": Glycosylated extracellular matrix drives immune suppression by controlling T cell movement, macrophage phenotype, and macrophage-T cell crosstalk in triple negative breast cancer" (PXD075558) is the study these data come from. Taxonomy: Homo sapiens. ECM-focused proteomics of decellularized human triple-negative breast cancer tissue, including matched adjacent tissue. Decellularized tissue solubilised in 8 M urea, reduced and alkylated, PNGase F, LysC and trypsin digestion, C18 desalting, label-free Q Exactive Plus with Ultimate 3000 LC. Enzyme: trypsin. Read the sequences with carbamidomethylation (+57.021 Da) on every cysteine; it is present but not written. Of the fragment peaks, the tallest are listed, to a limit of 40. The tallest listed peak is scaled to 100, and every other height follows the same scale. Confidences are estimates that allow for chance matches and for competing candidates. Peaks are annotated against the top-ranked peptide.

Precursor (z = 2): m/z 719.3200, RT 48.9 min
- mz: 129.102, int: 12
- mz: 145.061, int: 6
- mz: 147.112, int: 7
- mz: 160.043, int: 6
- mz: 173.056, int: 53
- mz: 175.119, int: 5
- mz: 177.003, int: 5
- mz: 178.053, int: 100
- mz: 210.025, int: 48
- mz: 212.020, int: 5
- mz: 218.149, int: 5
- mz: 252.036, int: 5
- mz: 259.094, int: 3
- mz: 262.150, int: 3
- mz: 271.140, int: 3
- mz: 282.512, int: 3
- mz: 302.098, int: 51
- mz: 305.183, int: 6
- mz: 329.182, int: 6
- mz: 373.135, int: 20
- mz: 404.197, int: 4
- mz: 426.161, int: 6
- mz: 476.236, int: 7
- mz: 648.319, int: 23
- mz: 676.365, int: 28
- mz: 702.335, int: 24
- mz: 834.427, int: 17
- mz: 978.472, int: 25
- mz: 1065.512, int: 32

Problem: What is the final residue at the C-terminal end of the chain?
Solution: Lysine, written K.

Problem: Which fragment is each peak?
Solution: 129.102 (y1-H2O) | 145.061 (a1) | 147.112 (y1) | 173.056 (b1) | 218.149 (y2) | 259.094 (int. EE) | 302.098 (b2) | 329.182 (y3-H2O) | 373.135 (b3) | 476.236 (y4) | 648.319 (y6) | 834.427 (y8) | 978.472 (y10) | 1065.512 (y11)

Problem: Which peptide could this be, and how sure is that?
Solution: [Carbamyl]-EEASGSSVTAEEAK
Reliability: very likely, 90%

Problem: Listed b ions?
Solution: b1, b2 and b3.